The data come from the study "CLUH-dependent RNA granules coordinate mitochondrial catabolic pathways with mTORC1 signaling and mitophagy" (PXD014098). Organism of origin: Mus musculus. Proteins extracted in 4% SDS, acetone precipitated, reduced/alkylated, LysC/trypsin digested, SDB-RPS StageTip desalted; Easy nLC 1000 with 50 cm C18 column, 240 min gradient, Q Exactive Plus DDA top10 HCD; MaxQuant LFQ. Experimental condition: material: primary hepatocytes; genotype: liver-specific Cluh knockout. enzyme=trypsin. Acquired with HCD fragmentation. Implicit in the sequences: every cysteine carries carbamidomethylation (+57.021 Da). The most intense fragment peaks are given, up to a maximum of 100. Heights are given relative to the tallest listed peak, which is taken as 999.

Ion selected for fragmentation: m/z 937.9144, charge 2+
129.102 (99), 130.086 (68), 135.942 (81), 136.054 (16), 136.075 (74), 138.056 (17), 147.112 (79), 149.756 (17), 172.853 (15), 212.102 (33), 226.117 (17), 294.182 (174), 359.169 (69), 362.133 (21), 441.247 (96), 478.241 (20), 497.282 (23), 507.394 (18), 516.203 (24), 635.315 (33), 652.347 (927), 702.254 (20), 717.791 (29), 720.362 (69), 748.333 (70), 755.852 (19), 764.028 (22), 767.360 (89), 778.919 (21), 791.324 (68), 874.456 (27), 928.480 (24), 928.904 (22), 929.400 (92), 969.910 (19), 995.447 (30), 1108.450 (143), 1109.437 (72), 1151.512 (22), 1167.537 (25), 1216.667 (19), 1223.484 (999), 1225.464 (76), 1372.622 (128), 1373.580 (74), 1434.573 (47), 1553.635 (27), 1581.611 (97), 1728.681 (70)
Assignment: YSEAAADREDDPNFFK (prob. 0.90)
Formula: C82H115N21O30 | Theoretical neutral mass: 1873.8119 Da | Precursor mass error: +1.3 ppm | Matched intensity: 77% | Backbone bonds with an ion: 7 of 15 | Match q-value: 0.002 | Protein match: Glutamate dehydrogenase 1, mitochondrial (Glud1, P26443) | Precursor neutral mass: 1873.814 Da
Labelled peaks: 147.11 = y1+, 294.18 = y2+, 441.25 = y3+, 652.35 = y5+, 767.36 = y6+, 1167.54 = y9+, 748.33 = y13++, 1108.45 = b10+, 1223.48 = b11+, 1434.57 = b13+, 717.79 = b13++, 791.32 = b14++, 1728.68 = b15+, 129.10 = y1-H2O+, 130.09 = y1-NH3+, 635.32 = y5-NH3+, 362.13 = b3-H2O+, 928.90 = parent-H2O++, 929.40 = parent-NH3++, 212.10 = internal PN, 359.17 = internal PNF, 516.20 = internal DRED, 136.08 = Imm-Y